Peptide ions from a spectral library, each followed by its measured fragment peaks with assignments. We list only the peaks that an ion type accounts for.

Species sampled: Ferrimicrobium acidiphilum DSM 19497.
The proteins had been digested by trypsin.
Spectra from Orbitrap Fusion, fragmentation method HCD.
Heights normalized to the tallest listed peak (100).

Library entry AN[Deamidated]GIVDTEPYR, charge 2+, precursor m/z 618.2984
143.117: 9 [int. GI-CO]; 159.075: 2 [a2+]; 171.113: 3 [int. GI]; 175.118: 3 [y1+]; 187.070: 7 [b2+]
244.092: 26 [b3+]; 286.139: 4 [int. N[Deamidated]GI]; 329.181: 19 [a4+]; 357.177: 9 [b4+]; 418.208: 4 [y3-NH3+]
435.234: 18 [y3+]; 564.277: 7 [y4+]; 665.326: 34 [y5+]; 762.344: 4 [y6-H2O+]; 763.324: 2 [y6-NH3+]
780.353: 59 [y6+]; 861.411: 4 [y7-H2O+]; 879.422: 100 [y7+]; 992.507: 2 [y8+]; 1049.530: 12 [y9+]
Confidence: 98%